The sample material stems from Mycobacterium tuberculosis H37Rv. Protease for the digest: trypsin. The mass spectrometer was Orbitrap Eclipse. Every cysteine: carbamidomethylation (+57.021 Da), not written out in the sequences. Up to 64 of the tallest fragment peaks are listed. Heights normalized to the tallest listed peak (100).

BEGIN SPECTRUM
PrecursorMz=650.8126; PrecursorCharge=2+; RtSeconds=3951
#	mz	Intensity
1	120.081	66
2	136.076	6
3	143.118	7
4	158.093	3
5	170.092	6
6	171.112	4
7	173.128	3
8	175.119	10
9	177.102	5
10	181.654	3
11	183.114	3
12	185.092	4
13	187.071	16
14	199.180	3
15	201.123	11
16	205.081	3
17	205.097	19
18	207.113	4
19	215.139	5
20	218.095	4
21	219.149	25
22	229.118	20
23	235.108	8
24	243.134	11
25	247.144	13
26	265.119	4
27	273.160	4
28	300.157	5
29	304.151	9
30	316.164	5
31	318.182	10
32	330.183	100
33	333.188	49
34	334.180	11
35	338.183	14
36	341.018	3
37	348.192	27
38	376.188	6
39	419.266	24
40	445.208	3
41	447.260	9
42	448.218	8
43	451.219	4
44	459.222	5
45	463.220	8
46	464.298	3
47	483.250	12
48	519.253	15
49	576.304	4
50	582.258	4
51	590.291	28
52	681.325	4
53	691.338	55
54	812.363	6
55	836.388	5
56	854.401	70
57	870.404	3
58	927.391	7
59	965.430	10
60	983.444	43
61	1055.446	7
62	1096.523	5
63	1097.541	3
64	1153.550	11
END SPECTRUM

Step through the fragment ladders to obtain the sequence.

The precursor sits at m/z 650.8126 with charge 2+, so the neutral mass is 1299.611 Da.

y ladder, starting at 19.018 for water plus a proton, read from the C-terminus:
y1 175.119: +156.101 = R
y3 333.188: +158.069 = a gap that fits A + S, or G + T (order open)
y4 448.218: +115.030 = D
y5 519.253: +71.035 = A
y6 590.291: +71.038 = A
y7 691.338: +101.047 = T
y8 854.401: +163.063 = Y
y9 983.444: +129.043 = E
y10 1096.523: +113.079 = L/I
y11 1153.550: +57.027 = G
The last y ion falls 147.07 short of MH+, which corresponds to F

The b series goes from the N-terminus, and its starting value is a proton (1.007):
b2 205.097: +204.090 = a gap that fits F + G (order open)
b3 318.182: +113.085 = L/I

Partial sequence: FGLEYTAAD[158.069]R. Any L could be I.

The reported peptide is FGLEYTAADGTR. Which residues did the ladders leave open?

158.069 = GT (calculated 158.069)
The peptide's calculated mass is 1299.610 Da.

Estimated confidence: 99%
Explained peaks: 854.401 is y8, 120.081 is immonium F, 691.338 is y7, 333.188 is y3, 983.444 is y9, 590.291 is y6, 205.097 is b2, 187.071 is AD internal, 519.253 is y5, 1153.550 is y11, 243.134 is LE internal, 965.430 is y9-H2O, 175.119 is y1, 318.182 is b3, 463.220 is GLEY internal, 448.218 is y4, 143.118 is GL-CO internal, 136.076 is immonium Y, 177.102 is a2, 215.139 is LE-CO internal, 300.157 is GLE internal, 836.388 is y8-H2O, 1096.523 is y10, 316.164 is y3-NH3, 171.112 is GL internal, 265.119 is YT internal, 158.093 is y1-NH3